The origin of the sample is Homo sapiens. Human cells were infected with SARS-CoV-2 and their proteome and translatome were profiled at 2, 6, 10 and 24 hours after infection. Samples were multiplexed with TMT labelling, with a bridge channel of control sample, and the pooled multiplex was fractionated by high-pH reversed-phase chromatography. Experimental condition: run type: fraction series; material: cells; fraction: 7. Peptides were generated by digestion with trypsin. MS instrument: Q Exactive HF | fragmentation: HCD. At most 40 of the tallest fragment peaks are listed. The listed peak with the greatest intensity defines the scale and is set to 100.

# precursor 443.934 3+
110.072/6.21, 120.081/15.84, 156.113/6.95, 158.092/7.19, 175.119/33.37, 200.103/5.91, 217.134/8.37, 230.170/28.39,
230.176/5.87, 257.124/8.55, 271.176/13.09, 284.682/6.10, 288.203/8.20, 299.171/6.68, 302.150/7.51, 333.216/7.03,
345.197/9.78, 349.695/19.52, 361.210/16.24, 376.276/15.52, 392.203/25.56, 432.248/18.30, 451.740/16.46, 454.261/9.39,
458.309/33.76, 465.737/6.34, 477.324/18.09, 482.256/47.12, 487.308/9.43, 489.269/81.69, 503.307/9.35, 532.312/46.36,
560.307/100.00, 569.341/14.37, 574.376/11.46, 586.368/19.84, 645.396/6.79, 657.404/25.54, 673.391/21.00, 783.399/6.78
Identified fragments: 158.092 y(1)-NH3+, 175.119 y(1)+, 200.103 int. AQ, 230.170 whole tag, 257.124 int. AQG, 271.176 y(2)-NH3+, 288.203 y(2)+, 299.171 int. QGL, 333.216 a(1)+, 361.210 b(1)+, 432.248 b(2)+, 458.309 y(4)+, 489.269 b(3)+, 532.312 a(4)+, 560.307 b(4)+, 569.341 y(5)-NH3+, 586.368 y(5)+, 645.396 a(5)+, 657.404 y(6)+, 673.391 b(5)+
Peptide: (tmt)-MAGAIAQGLIR
Probability correct: 99%
Modified residues: a TMT 6/10/11-plex tag on the N-terminus
Theoretical neutral mass: 1328.7801 Da
Matched intensity: 66%
Source protein: Pyrroline-5-carboxylate reductase 3 (PYCR3, Q53H96)
Location: 19-29
Organism: Homo sapiens
Measured neutral mass: 1328.780 Da
Residues the ladder does not order: G8-L9